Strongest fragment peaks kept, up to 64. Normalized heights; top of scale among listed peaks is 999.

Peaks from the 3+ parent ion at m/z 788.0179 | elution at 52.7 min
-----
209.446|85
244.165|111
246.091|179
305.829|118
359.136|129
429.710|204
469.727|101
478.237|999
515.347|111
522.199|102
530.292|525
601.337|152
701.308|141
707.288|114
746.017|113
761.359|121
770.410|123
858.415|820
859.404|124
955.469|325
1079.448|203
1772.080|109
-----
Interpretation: [Acetyl]-AMNYNAKDEVDGGPPC[Carbamidomethyl]APGGTAK
Confidence: highly likely
Precursor mass error: -2.0 ppm | Intensity explained: 79% | Bond coverage: 9 of 22 | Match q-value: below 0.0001 | From protein: Cell cycle control protein 50A (TMEM30A, Q9NV96) | Species: Homo sapiens | Observed mass: 2361.032 Da | Residues the ladder does not order: A1-N3, N5-A6, K7-E9, V10-G13, P18-K23
Matched peaks: [(246.091, "internal MN"), (359.136, "b3"), (429.710, "y9^2+"), (469.727, "y10-NH3^2+"), (478.237, "y10^2+"), (522.199, "b4"), (530.292, "y6"), (601.337, "y7"), (707.288, "b6"), (761.359, "y8"), (858.415, "y9"), (955.469, "y10"), (1079.448, "b9")]

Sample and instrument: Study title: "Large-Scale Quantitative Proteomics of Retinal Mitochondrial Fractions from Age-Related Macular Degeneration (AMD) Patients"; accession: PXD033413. In terms of species, the sample is from Homo sapiens. Digested with trypsin. Note that the instrument was Orbitrap Fusion Lumos.